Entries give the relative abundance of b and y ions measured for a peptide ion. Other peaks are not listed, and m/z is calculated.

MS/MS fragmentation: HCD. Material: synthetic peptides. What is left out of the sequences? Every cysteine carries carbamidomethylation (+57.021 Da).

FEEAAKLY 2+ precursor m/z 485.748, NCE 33
182.081 35 y1
277.118 100 b2
283.171 3 y5²⁺
295.165 17 y2
406.161 17 b3
423.260 43 y3
477.198 7 b4
494.297 24 y4
548.235 4 b5
565.334 23 y5
694.377 33 y6
789.414 5 b7
823.420 13 y7

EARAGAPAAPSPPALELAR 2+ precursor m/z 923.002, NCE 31
175.119 73 y1
357.188 28 b3
359.240 43 y3
556.284 21 b6
724.374 8 b8
743.886 7 b16²⁺
795.411 41 b9
822.963 7 y17²⁺
858.481 100 y18²⁺
866.509 19 y8
979.496 38 b11
1050.594 50 y10
1121.631 10 y11
1289.721 50 y13
1488.817 9 y16

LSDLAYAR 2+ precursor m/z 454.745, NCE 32
175.119 29 y1
201.123 26 b2
246.156 6 y2
316.150 25 b3
354.687 2 y6²⁺
409.219 28 y3
429.234 3 b4
480.257 58 y4
500.271 15 b5
593.341 71 y5
708.367 83 y6
795.400 100 y7